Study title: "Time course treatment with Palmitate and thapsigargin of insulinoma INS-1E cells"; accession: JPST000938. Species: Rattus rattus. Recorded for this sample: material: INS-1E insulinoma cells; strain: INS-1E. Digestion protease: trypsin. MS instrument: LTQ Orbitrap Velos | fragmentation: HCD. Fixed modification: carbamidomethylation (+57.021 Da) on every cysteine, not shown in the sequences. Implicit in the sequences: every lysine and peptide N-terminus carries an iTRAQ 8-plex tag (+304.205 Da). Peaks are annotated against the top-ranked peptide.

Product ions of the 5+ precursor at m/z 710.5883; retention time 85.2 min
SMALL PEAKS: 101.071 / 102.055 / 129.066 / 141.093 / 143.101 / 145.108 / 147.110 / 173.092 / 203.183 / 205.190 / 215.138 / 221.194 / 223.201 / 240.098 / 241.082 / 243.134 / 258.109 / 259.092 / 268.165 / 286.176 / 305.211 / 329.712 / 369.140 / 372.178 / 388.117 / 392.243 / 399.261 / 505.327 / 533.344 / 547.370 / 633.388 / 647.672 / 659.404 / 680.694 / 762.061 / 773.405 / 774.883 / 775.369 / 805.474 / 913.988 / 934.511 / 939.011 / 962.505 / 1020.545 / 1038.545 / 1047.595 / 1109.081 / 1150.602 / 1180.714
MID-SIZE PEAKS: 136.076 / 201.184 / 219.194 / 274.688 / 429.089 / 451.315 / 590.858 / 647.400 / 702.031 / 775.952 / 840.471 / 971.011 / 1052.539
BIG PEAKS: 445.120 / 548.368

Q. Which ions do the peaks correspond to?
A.
y1	451.315
y2	548.368
y2^2	274.688
y4	805.474
y5	934.511
y6	1047.595
b1	392.243
b2	505.327
b3	633.388
b4^2	533.344
b5	1180.714
b5^2	590.858
b6^2	647.400
b8^2	775.952
b9^2	840.471
b10^2	913.988
b11^2	971.011
b12^2	1052.539
b13^2	1109.081
y3-NH3	659.404
b11-NH3^2	962.505
b14-H2O^2	1150.602
int TA	173.092
int IT	215.138
int QE-H2O	240.098
int EE-H2O	241.082
int IE	243.134
int QE	258.109
int EE	259.092
int ITA-H2O	268.165
int ITA	286.176
int IEE	372.178
int ITAI	399.261
Imm-Q	101.071
Imm-E	102.055
Imm-Y	136.076
tag ion	305.211

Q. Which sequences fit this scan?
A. SLQKDLQEEM[Oxidation]NYITAIIEEQPK - firm

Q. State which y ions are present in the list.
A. y1, y2, y4, y5 and y6.

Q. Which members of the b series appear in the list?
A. b1, b2, b3, b4, b5, b6, b8, b9, b10, b11, b12 and b13.

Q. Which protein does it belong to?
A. Protein farnesyltransferase/geranylgeranyltransferase type-1 subunit alpha (Fnta, Q5RKJ4, Rattus norvegicus), residues 177 to 198.

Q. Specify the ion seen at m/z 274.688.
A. m/z 274.688, ion y2^2, the last 2 residues (PK), charge 2+.